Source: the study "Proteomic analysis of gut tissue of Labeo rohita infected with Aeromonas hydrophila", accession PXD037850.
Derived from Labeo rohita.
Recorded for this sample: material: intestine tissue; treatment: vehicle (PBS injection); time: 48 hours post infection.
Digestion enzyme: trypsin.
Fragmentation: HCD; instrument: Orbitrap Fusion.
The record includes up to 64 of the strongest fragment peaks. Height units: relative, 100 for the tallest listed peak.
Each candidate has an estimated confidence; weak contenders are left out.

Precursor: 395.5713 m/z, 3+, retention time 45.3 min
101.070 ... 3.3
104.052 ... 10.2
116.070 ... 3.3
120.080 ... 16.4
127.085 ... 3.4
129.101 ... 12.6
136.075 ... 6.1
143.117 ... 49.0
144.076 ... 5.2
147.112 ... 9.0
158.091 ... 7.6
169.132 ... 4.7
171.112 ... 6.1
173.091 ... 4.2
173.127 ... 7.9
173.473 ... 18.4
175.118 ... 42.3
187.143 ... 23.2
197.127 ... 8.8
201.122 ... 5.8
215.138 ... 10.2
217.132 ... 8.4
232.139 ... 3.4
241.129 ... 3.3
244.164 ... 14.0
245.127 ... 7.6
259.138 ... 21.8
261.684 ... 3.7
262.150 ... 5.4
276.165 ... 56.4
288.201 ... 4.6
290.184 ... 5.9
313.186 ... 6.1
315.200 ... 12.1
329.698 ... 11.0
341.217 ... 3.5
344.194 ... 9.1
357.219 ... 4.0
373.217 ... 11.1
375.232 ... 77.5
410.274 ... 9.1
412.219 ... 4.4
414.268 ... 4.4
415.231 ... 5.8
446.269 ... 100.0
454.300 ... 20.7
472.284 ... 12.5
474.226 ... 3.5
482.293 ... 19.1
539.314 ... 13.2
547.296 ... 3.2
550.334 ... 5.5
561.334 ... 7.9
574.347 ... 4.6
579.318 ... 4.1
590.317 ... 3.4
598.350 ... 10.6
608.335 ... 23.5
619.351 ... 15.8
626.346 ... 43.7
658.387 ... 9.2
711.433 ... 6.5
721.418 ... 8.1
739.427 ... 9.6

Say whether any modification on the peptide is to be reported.
No, none.

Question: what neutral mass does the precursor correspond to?
Take the m/z, subtract 1.00728, multiply what remains by 3, and you get 1183.692 Da.

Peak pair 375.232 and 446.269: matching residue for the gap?
Difference 71.037, in line with alanine (A) (residue mass 71.037).

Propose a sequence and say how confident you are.
TIKPADIATVR 0.95

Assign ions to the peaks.
446.27 y4; 375.23 y3; 626.35 b6; 175.12 y1; 608.34 b6-H2O; 187.14 a2; 598.35 a6; 215.14 b2; 739.43 b7; 410.27 IKPA internal; 197.13 b2-H2O; 721.42 b7-H2O; 173.13 TV-CO internal; 158.09 y1-NH3; 711.43 a7; 201.12 TV internal; 412.22 KPAD internal; 173.09 AT internal; 357.22 y3-H2O

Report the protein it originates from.
Dynein heavy chain axonemal-like protein (ROHU_022101, A0A498MSL5), residues 3328 to 3338.

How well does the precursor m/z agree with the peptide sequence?
Using the theoretical m/z of 395.5714, one obtains an error of -0.3 ppm.

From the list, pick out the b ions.
b2, b6 and b7.